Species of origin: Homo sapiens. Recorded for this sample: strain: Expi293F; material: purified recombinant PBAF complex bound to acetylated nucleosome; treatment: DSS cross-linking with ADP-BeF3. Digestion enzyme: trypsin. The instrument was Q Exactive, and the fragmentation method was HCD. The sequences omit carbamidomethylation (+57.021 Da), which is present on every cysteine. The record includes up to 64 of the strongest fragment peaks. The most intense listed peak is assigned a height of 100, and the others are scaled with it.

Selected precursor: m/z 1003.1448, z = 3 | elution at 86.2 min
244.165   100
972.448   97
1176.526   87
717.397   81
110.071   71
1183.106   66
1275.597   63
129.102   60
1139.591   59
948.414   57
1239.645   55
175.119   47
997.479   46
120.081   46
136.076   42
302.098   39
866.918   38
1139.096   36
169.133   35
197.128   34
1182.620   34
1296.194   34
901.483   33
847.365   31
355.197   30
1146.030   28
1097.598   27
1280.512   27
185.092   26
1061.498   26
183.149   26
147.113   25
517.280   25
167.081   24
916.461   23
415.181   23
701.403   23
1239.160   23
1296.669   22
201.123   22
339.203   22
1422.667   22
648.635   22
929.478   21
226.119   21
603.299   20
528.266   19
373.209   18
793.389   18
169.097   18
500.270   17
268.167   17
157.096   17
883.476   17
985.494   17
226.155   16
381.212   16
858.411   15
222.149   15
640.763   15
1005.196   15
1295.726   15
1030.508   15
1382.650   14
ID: KAM[Oxidation]GISIPSPVMENNFVDLTEDTEEPK, probability 99%
Calculated monoisotopic mass: 3006.4202 Da | Residues the ladder does not order: K1-I5, S6-I7, P8-S9, P10-V11, M12-N15, E21-D22, T23-E24
Ion assignments: 120.081 = imm F, 129.102 = y1-H2O, 147.113 = y1, 157.096 = internal-PS-CO, 167.081 = internal-PS-H2O, 169.133 = internal-PV-CO, 185.092 = internal-PS, 197.128 = internal-PV, 201.123 = internal-IS, 226.155 = y2-H2O, 244.165 = y2, 355.197 = y3-H2O, 373.209 = y3, 381.212 = internal-PSPV, 415.181 = y7-H2O^2+, 517.280 = b5, 603.299 = y5, 717.397 = b7, 793.389 = b15^2+, 847.365 = y7, 858.411 = b16-NH3^2+, 866.918 = b16^2+, 883.476 = b9-H2O, 901.483 = b9, 916.461 = b17^2+, 948.414 = y8, 997.479 = parent-NH3^3+, 1030.508 = b19^2+, 1061.498 = y9, 1097.598 = b11, 1146.030 = y20^2+, 1176.526 = y10, 1275.597 = y11, 1382.650 = b25^2+, 1422.667 = y12